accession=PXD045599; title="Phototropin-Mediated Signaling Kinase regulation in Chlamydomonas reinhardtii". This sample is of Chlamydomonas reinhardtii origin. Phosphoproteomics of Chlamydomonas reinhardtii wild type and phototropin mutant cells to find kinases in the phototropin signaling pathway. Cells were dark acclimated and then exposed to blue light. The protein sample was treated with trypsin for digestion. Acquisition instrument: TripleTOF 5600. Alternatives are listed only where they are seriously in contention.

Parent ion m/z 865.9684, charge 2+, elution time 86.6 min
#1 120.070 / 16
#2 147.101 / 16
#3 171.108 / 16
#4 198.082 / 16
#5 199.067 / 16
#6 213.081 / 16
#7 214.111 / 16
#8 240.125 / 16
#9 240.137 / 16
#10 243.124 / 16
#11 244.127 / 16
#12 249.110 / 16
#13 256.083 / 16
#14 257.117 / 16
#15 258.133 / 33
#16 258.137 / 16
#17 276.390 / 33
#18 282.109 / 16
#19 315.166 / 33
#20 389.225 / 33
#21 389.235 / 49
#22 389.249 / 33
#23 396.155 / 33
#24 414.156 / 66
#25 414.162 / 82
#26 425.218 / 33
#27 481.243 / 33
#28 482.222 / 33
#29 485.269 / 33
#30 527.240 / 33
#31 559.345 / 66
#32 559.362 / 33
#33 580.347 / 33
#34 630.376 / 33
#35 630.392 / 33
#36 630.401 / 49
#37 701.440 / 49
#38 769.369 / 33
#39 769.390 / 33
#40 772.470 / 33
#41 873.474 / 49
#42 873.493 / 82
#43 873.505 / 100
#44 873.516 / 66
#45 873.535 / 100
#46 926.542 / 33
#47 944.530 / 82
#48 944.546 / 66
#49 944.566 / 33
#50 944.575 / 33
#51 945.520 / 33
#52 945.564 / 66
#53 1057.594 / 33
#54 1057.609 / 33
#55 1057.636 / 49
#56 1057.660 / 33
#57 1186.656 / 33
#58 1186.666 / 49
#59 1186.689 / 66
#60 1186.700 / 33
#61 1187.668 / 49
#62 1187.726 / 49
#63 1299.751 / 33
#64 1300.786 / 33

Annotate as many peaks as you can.
m/z 389.24: y3
m/z 559.35: y5
m/z 630.38: y6
m/z 772.47: y8
m/z 873.51: y9
m/z 944.55: y10
m/z 1057.64: y11
m/z 1186.67: y12
m/z 1299.75: y13
m/z 926.54: y10-H2O
m/z 414.16: b5-H2O
m/z 527.24: b6-H2O
m/z 769.37: b8-H2O
m/z 244.13: internal ATA
m/z 315.17: internal ATAA
m/z 1187.67: y12+i

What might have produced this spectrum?
GTGSELELATAAAGILEK
Estimated confidence: 99%

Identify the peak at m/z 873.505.
m/z 873.505 is due to y9, that is, the last 9 residues (TAAAGILEK), charge 1+.

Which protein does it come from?
transketolase (CHLRE_02g080200v5, A8IAN1), residues 609 to 626.

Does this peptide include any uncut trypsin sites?
No missed cleavages.